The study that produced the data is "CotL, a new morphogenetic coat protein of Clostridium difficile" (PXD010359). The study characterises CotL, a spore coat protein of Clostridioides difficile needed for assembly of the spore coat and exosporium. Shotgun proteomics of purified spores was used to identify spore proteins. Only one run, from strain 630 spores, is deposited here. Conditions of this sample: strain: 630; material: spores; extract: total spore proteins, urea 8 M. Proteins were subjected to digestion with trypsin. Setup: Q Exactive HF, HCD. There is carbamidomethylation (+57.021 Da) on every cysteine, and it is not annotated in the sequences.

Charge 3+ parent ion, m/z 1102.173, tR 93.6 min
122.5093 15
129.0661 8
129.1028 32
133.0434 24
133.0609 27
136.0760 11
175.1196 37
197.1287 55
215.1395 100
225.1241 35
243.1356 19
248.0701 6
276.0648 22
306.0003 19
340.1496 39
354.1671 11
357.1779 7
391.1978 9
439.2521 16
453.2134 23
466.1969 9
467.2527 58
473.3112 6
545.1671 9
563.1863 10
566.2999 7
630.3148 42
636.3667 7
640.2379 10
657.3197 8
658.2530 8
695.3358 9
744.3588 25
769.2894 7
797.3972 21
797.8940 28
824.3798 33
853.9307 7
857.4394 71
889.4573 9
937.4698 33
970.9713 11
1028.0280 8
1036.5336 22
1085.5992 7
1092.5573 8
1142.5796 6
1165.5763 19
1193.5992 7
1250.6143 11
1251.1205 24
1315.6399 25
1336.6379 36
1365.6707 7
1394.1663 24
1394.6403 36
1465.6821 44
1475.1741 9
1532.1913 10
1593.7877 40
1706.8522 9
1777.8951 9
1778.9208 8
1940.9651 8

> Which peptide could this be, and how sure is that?
EIDCGTEDTTEIYAIKEGNEVIEEIYDR
Posterior probability: 0.99
Other contenders: -

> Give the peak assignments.
m/z 175.1196: y1
m/z 453.2134: y3
m/z 566.2999: y4
m/z 695.3358: y5
m/z 824.3798: y6
m/z 937.4698: y7
m/z 1036.5336: y8
m/z 1165.5763: y9
m/z 1336.6379: y11
m/z 1465.6821: y12
m/z 1593.7877: y13
m/z 797.3972: y13^2
m/z 1706.8522: y14
m/z 853.9307: y14^2
m/z 1777.8951: y15
m/z 889.4573: y15^2
m/z 1940.9651: y16
m/z 970.9713: y16^2
m/z 1142.5796: y19^2
m/z 1250.6143: y21^2
m/z 1365.6707: y23^2
m/z 1394.1663: y24^2
m/z 243.1356: b2
m/z 225.1241: b2-H2O
m/z 340.1496: b3-H2O
m/z 658.2530: b6-H2O
m/z 215.1395: a2
m/z 248.0701: internal DC-CO
m/z 276.0648: internal DC
m/z 133.0434: imm C(cam)
m/z 136.0760: imm Y
m/z 797.8940: y13^2 isotope
m/z 1251.1205: y21^2 isotope